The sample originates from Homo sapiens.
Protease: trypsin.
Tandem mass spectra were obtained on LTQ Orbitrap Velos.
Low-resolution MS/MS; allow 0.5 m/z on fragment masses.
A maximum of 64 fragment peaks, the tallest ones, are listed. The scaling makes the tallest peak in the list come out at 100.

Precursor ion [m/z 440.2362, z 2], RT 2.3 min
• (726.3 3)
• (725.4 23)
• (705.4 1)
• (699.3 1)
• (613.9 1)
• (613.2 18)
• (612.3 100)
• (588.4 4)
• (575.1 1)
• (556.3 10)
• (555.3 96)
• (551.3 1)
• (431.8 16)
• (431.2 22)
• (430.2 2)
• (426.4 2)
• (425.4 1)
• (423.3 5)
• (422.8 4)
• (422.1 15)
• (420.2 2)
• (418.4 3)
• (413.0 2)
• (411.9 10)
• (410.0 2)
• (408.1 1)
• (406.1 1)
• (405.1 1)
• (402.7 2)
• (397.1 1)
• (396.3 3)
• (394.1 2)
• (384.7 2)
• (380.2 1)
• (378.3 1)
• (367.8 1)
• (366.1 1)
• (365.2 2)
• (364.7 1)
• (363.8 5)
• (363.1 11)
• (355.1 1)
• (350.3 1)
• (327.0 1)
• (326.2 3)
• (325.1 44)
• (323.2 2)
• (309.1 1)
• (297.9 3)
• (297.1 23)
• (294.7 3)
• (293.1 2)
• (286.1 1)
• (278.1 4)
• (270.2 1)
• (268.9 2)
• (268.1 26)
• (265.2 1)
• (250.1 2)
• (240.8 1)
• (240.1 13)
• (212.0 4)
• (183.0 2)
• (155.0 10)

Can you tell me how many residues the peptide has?
Residue count: 9.

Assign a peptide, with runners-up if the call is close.
GPIGPEGPR (prob. 0.98)

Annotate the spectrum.
y5	555.3
y5^2+	278.1
y6	612.3
y7	725.4
y7^2+	363.1
y8^2+	411.9
b2	155.0
b3	268.1
b4	325.1
b5	422.1
y8-H2O^2+	402.7
a3	240.1
a4	297.1
precursor-H2O^2+	431.2
y5 isotope	556.3
y6 isotope	613.2
y7 isotope	726.3

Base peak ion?
m/z: 612.3 | Ion: y6 | Description: the last 6 residues (GPEGPR), charge 1+

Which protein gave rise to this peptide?
Collagen alpha-1(XXI) chain (COL21A1, Q96P44), residues 834 to 842.

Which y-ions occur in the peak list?
y5, y6, y7 and y8.

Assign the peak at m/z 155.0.
That peak, m/z 155.0, is b2: the first 2 residues (GP), charge 1+.